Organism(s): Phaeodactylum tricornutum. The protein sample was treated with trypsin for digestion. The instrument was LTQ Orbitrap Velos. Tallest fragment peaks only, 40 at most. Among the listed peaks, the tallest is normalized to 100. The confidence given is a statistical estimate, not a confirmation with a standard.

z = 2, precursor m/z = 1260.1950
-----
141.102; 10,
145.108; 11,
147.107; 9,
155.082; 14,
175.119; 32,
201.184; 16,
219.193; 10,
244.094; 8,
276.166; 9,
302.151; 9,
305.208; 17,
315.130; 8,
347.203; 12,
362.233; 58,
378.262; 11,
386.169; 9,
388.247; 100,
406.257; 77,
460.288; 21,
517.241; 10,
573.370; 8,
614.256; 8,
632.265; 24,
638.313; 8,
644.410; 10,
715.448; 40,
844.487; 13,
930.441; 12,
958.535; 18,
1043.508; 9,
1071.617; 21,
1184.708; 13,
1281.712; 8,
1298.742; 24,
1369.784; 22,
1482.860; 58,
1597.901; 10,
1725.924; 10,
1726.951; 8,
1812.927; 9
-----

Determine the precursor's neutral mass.
In daltons, 2518.375, from (m/z − 1.00728) × 2.

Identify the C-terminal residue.
Arginine, i.e. R.

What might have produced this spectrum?
1. [+304.2054]-TPGFSGADLANLLNEAAILATR	0.99

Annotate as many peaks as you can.
406.257: b1 | 1482.860: y14 | 715.448: y7 | 175.119: y1 | 1298.742: y12 | 1369.784: y13 | 460.288: y4 | 1071.617: y10 | 958.535: y9 | 155.082: internal PG | 1184.708: y11 | 844.487: y8 | 347.203: y3 | 378.262: a1 | 1597.901: y15 | 1725.924: y17 | 517.241: internal PGFSGA | 644.410: y6 | 302.151: internal PGF | 386.169: internal NEAA | 276.166: y2 | 1281.712: y12-NH3 | 573.370: y5 | 315.130: internal NEA | 244.094: internal NE

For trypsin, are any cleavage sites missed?
Zero.

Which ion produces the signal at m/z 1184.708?
m/z 1184.708: y11, the last 11 residues (LLNEAAILATR), charge 1+.

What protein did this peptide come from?
ATP-dependent zinc metalloprotease FtsH (ftsH, A0A6B9XNC3), residues 381 to 402.